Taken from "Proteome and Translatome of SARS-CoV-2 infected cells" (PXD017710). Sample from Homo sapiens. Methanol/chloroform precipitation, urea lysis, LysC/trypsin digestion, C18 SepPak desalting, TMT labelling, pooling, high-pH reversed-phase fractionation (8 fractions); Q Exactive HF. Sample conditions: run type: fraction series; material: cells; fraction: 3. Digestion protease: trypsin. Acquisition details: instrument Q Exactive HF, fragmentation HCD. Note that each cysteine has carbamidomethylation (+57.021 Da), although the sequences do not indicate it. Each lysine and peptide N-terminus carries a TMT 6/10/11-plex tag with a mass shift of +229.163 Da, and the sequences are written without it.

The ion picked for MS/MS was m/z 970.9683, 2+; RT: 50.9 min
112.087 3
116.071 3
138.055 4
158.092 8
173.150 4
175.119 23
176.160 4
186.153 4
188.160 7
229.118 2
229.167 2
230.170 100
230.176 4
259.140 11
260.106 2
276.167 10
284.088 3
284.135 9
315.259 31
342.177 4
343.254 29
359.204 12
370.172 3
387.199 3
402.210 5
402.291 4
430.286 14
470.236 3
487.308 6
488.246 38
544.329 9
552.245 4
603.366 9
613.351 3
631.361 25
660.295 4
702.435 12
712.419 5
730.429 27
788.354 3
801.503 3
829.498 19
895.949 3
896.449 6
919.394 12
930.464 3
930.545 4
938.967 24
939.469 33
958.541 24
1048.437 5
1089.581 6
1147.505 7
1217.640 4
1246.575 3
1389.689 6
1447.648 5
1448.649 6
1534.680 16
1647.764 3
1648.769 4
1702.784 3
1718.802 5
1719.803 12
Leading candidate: ISGGSVVEMQGDEM[+15.9949]TR [firm]
Mods: oxidation on M14 | Bonds covered: 13 of 15 | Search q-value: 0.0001 | From protein: Isocitrate dehydrogenase [NADP] cytoplasmic (IDH1, O75874) | Position in protein: 5-20 | Precursor neutral mass: 1939.922 Da | Residues the ladder does not order: G11-D12, E13-M14
Marked peaks:
y1 175.119
y2 276.167
y4 552.245
b1 343.254
b2 430.286
b3 487.308
b4 544.329
b5 631.361
b6 730.429
b7 829.498
b8 958.541
b9 1089.581
b10 1217.640
b12 1389.689
y1-NH3 158.092
y2-NH3 259.140
y3-CH4SO 359.204
y4-CH4SO 488.246
y6-CH4SO 660.295
y7-CH4SO 788.354
y8-CH4SO 919.394
y9-CH4SO 1048.437
y10-CH4SO 1147.505
y11-CH4SO 1246.575
y14-CH4SO 1447.648
y15-CH4SO 1534.680
b5-H2O 613.351
b6-H2O 712.419
b14-H2O 1647.764
a1 315.259
a2 402.291
a5 603.366
a6 702.435
a7 801.503
a8 930.545
precursor-CH4SO^2 938.967
int VE 229.118
int MQ 260.106
imm. R-NH3 112.087
cleaved tag 230.170
precursor-CH4SO^2 isotope 939.469
y14-CH4SO isotope 1448.649
b14-H2O isotope 1648.769